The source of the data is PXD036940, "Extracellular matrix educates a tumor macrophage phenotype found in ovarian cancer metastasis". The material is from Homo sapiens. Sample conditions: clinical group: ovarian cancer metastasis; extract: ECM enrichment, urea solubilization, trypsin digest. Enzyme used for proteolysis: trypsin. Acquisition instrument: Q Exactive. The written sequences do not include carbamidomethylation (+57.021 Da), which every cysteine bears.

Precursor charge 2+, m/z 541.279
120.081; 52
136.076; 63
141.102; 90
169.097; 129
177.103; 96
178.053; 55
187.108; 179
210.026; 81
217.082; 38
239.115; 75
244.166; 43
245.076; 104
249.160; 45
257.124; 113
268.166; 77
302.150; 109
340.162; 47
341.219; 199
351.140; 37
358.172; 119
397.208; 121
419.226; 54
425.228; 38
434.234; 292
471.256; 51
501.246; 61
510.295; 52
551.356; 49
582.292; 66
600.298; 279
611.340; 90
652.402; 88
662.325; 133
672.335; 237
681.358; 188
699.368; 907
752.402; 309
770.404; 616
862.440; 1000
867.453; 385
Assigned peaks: 257.124 [y2 +HT]; 358.172 [y3 +T]; 471.256 [y4 +I]; 600.298 [y5 +E]; 699.368 [y6 +V]; 770.404 [y7 +A]; 867.453 [y8 +P]; 434.234 [y8++]; 239.115 [y2-H2O]; 340.162 [y3-H2O]; 582.292 [y5-H2O]; 681.358 [y6-H2O]; 425.228 [y8-H2O++]; 187.108 [a2]; 141.102 [int(PA-CO)]; 169.097 [int(PA)]; 268.166 [int(VPA)]; 397.208 [int(PAVE)]; 510.295 [int(PAVEI)]; 611.340 [int(PAVEIT)]
Top hit: DVPAVEITHT (99%)
Calculated monoisotopic mass: 1080.5451 Da; Share of listed intensity explained: 58%; Bonds covered: 7 of 9; Protein match: Amine oxidase [flavin-containing] A (MAOA, P21397); Organism: Homo sapiens; Neutral mass: 1080.543 Da; Termini: one end was not made by the enzyme; Residues the ladder does not order: D1-V2, H9-T10